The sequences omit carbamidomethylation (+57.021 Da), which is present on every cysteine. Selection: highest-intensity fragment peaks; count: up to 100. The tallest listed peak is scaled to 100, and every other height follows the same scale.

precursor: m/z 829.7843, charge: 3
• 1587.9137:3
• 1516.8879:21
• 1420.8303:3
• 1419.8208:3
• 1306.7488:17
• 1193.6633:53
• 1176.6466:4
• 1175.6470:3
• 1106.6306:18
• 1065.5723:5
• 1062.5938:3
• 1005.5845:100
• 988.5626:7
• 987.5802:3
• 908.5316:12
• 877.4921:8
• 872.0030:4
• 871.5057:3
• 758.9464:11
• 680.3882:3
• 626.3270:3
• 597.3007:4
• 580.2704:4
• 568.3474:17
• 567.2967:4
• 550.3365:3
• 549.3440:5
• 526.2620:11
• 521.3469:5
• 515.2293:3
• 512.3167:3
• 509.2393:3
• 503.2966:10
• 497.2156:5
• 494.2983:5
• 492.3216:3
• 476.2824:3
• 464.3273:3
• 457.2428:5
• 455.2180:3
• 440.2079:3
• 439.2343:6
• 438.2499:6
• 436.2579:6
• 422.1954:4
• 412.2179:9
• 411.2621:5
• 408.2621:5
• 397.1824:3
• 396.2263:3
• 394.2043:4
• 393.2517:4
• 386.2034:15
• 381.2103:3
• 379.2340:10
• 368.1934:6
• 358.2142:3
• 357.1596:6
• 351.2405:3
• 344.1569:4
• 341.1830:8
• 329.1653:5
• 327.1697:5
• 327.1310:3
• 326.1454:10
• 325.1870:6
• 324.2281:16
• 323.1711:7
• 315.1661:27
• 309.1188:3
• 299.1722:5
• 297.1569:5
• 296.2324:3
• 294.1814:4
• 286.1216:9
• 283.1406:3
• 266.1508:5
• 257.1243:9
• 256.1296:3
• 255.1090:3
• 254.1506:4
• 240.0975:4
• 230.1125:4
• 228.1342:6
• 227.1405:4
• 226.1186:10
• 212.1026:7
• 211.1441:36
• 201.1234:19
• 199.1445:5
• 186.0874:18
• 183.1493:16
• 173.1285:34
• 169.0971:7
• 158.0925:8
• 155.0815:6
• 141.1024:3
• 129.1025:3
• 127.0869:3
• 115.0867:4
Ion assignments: {"y5": 568.3474, "y8": 908.5316, "y9": 1005.5845, "y9^2": 503.2966, "y10": 1106.6306, "y11": 1193.6633, "y12": 1306.7488, "y13": 1419.8208, "y14": 1516.8879, "y14^2": 758.9464, "y15": 1587.9137, "y17^2": 871.5057, "b2": 201.1234, "b3": 315.1661, "b4": 386.2034, "b5": 457.2428, "y1-H2O": 129.1025, "y9-H2O": 987.5802, "y9-NH3": 988.5626, "y11-H2O": 1175.6470, "y11-NH3": 1176.6466, "b3-H2O": 297.1569, "b4-H2O": 368.1934, "b5-H2O": 439.2343, "b6-H2O": 526.2620, "b7-H2O": 597.3007, "a2": 173.1285, "GP-CO internal": 127.0869, "PA-CO internal": 141.1024, "GP internal": 155.0815, "NA-CO internal": 158.0925, "PA internal": 169.0971, "PL-CO internal": 183.1493, "NA internal": 186.0874, "PL internal": 211.1441, "AAS-H2O internal": 212.1026, "PQ internal": 226.1186, "LN internal": 228.1342, "AAS internal": 230.1125, "NAA internal": 257.1243, "PAP internal": 266.1508, "MGP internal": 286.1216, "LNA internal": 299.1722, "PPQ internal": 323.1711, "PLI internal": 324.2281, "PQV internal": 325.1870, "NAAS internal": 344.1569, "AMGP internal": 357.1596, "PAPL internal": 379.2340, "PLIS internal": 411.2621, "PAPLI internal": 492.3216, "y17^2 13C": 872.0030, "y13 13C": 1420.8303}
Putative peptide: SLNAASAMGPAPLISTPPSRPPQVK (99%)
Elemental formula: C109H183N31O33S; Residues the ladder does not order: S1-L2, S6-M8, G9-P10, P18-R20, P21-K25

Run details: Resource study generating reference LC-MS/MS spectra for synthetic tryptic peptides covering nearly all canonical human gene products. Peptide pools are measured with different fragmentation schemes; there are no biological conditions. Recorded for this sample: run type: standard. Ion dissociation was performed by HCD. Sample: chemically synthesised peptides.